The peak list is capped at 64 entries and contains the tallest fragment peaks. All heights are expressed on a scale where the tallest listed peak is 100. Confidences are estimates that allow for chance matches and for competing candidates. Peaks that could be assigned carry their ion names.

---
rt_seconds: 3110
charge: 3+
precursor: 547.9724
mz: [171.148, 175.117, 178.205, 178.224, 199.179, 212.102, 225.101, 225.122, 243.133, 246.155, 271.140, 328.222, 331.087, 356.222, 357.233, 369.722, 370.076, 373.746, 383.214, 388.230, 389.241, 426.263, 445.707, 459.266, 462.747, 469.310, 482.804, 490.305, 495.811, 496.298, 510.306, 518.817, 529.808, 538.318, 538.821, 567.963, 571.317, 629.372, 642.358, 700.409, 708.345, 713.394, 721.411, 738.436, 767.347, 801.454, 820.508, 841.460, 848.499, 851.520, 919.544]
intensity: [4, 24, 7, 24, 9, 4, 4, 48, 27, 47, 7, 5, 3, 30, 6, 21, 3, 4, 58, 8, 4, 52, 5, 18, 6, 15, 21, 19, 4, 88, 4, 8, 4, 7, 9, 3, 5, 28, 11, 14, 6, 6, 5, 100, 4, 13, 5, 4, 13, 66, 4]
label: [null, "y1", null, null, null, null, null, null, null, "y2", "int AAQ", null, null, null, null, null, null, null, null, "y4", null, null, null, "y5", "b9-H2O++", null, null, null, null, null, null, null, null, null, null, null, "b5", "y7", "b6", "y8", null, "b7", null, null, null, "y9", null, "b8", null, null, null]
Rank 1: K[GG]GTGIAAQTAGIAAAAR - 0.99
Modifications: a diglycine remnant of ubiquitin on K1; Monoisotopic mass: 1640.8958 Da; Mass error: -0.3 ppm; Explained intensity: 21%; Bond coverage: 10 of 16; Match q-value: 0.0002; Source protein: Small ribosomal subunit protein uS11m (MRPS11, P82912); Taxon: Homo sapiens; Measured neutral mass: 1640.895 Da

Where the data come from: Taxon: Homo sapiens. Sample details: strain: HEK293T; material: cells; extract: K-ε-GG ubiquitin remnant peptide enrichment. Proteolysis: trypsin. The fragmentation method was HCD, and the measurements were made on Orbitrap Fusion Lumos.